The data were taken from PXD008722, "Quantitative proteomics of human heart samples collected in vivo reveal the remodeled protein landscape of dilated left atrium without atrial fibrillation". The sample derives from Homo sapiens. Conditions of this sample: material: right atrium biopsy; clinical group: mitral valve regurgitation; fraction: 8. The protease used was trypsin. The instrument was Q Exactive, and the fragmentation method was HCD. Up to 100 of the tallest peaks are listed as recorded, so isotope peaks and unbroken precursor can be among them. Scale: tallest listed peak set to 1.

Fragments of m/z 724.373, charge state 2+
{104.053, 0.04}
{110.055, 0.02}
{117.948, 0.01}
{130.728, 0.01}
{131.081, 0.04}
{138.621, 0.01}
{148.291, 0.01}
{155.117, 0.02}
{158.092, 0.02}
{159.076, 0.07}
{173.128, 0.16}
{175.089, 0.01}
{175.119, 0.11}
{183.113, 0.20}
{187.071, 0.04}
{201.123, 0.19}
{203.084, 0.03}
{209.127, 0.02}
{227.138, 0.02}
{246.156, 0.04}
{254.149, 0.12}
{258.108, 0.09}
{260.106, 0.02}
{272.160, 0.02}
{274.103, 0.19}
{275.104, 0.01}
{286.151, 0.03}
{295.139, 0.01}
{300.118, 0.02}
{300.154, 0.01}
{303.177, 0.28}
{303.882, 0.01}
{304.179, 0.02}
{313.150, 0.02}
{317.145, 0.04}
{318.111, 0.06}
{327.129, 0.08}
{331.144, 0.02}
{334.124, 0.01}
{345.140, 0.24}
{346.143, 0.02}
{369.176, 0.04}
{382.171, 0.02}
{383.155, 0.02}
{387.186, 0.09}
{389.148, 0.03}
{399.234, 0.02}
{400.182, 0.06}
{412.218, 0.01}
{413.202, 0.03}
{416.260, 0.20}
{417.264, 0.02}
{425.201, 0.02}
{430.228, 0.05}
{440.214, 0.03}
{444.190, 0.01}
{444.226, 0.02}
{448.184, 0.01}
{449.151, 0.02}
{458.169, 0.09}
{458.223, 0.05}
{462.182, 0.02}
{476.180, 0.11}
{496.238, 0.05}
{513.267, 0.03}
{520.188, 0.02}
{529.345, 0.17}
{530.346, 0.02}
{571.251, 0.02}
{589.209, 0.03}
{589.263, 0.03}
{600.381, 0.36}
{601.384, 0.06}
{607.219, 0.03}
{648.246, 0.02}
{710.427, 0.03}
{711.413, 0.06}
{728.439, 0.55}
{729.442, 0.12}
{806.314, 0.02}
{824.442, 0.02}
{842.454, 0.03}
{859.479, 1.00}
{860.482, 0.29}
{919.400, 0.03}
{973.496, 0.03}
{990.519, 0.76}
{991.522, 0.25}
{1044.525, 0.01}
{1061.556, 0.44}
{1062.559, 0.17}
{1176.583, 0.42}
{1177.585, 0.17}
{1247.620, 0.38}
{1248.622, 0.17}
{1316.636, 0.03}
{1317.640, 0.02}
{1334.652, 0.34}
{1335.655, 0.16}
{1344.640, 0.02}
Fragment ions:
175.119,y1
246.156,y2
303.177,y3
416.260,y4
529.345,y5
600.381,y6
728.439,y7
859.479,y8
990.519,y9
1061.556,y10
1176.583,y11
1247.620,y12
1334.652,y13
201.123,b2
272.160,b3
387.186,b4
458.223,b5
589.263,b6
919.400,b9
158.092,y1-17
286.151,y3-17
399.234,y4-17
711.413,y7-17
842.454,y8-17
973.496,y9-17
1044.525,y10-17
1316.636,y13-18
183.113,b2-18
254.149,b3-18
369.176,b4-18
440.214,b5-18
571.251,b6-18
173.128,a2
430.228,a5
131.081,internal SA-28
159.076,internal SA
175.089,internal AM-28
187.071,internal AD
203.084,internal AM
258.108,internal ADA
260.106,internal MQ
274.103,internal SAD
318.111,internal DAM
331.144,internal MQA
334.124,internal AMM
345.140,internal SADA
389.148,internal ADAM
444.226,internal MQAL
449.151,internal DAMM
462.182,internal AMMQ
104.053,imm(M)
275.104,internal SAD M+1
304.179,y3 M+1
346.143,internal SADA M+1
417.264,y4 M+1
530.346,y5 M+1
601.384,y6 M+1
729.442,y7 M+1
860.482,y8 M+1
991.522,y9 M+1
1062.559,y10 M+1
1177.585,y11 M+1
1248.622,y12 M+1
1317.640,y13-18 M+1
1335.655,y13 M+1
Suggested sequence: ISADAMMQALLGAR (confidence 99%)
Monoisotopic mass: 1446.7323 Da
Share of listed intensity explained: 90%
Backbone bonds with an ion: 13 of 13
Observed mass: 1446.731 Da